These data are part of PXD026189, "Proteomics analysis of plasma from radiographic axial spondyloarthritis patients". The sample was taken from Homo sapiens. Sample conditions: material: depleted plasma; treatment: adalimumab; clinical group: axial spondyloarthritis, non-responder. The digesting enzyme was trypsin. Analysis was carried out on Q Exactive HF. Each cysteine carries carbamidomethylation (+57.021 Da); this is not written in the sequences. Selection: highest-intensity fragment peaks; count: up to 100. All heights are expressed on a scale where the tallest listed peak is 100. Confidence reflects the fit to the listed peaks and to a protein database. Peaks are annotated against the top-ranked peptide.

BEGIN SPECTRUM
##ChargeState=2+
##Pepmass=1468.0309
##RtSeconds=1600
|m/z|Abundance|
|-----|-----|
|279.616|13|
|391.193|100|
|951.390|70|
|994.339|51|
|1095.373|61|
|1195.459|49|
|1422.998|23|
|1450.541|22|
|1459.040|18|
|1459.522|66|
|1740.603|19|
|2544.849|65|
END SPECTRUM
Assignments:
- 391.193: y3 +SER
- 951.390: y7
- 1195.459: y9 +ED
- 994.339: y16++
- 1095.373: y18++ +SD
- 1740.603: b16
- 2544.849: b22
- 1450.541: y12-H2O
- 1459.522: prec-NH3++
Putative peptide: SLVCNGDSDCDEDSADEDRCEDSER
Chance of being right: 60%
Measured neutral mass: 2934.047 Da